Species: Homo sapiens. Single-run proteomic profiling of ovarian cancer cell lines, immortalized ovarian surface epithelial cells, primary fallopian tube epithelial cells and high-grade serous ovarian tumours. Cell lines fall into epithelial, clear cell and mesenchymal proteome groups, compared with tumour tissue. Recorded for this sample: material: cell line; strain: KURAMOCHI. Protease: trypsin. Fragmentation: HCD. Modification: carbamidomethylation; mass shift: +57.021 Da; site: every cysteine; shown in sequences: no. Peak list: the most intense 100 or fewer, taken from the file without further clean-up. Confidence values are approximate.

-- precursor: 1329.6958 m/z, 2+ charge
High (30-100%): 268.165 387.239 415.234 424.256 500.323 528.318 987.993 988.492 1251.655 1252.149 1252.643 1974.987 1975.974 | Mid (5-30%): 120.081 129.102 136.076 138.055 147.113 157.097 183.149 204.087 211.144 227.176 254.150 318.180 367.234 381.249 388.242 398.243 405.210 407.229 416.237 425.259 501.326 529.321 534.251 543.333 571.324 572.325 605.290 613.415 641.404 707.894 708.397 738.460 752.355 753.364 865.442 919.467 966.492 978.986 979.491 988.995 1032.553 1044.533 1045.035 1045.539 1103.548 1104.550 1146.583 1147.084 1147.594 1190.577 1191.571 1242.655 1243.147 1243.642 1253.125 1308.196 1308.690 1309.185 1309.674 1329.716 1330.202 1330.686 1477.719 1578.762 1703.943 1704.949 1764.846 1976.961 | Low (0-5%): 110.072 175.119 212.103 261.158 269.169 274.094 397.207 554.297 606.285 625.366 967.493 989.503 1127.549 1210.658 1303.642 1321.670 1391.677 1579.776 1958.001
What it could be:
1. (carb)-IPIGFIPLGETSSLSHTLFAESGNK | very high
Modified residues: carbamylation on the N-terminus; Calculated monoisotopic mass: 2657.3701 Da; Matched intensity: 74%
Ions assigned:
* 110.072 = H immonium
* 120.081 = F immonium
* 129.102 = a1
* 147.113 = y1
* 157.097 = b1
* 183.149 = PI-CO internal
* 211.144 = PI internal
* 254.150 = b2
* 261.158 = y2
* 268.165 = PIG internal
* 269.169 = PIG internal iso1
* 318.180 = y3
* 367.234 = b3
* 381.249 = IPLG internal
* 397.207 = PLGE internal
* 405.210 = y4
* 415.234 = PIGF internal
* 416.237 = PIGF internal iso1
* 424.256 = b4
* 425.259 = b4 iso1
* 528.318 = PIGFI internal
* 529.321 = PIGFI internal iso1
* 534.251 = y5
* 543.333 = a5
* 571.324 = b5
* 572.325 = b5 iso1
* 605.290 = y6
* 625.366 = PIGFIP internal
* 752.355 = y7
* 753.364 = y7 iso1
* 865.442 = y8
* 966.492 = y9
* 967.493 = y9 iso1
* 978.986 = y19-H2O 2+
* 979.491 = y19-NH3 2+
* 987.993 = y19 2+
* 988.492 = y19 2+ iso1
* 988.995 = y19 2+ iso2
* 989.503 = y19 2+ iso3
* 1044.533 = y20 2+
* 1045.035 = y20 2+ iso1
* 1045.539 = y20 2+ iso2
* 1103.548 = y10
* 1104.550 = y10 iso1
* 1146.583 = y22 2+
* 1147.084 = y22 2+ iso1
* 1147.594 = y22 2+ iso2
* 1190.577 = y11
* 1191.571 = y11 iso1
* 1242.655 = y24-H2O 2+
* 1243.147 = y24-NH3 2+
* 1243.642 = y24-NH3 2+ iso1
* 1251.655 = y24 2+
* 1252.149 = y24 2+ iso1
* 1252.643 = y24 2+ iso2
* 1477.719 = y14
* 1578.762 = y15
* 1579.776 = y15 iso1
* 1764.846 = y17
* 1974.987 = y19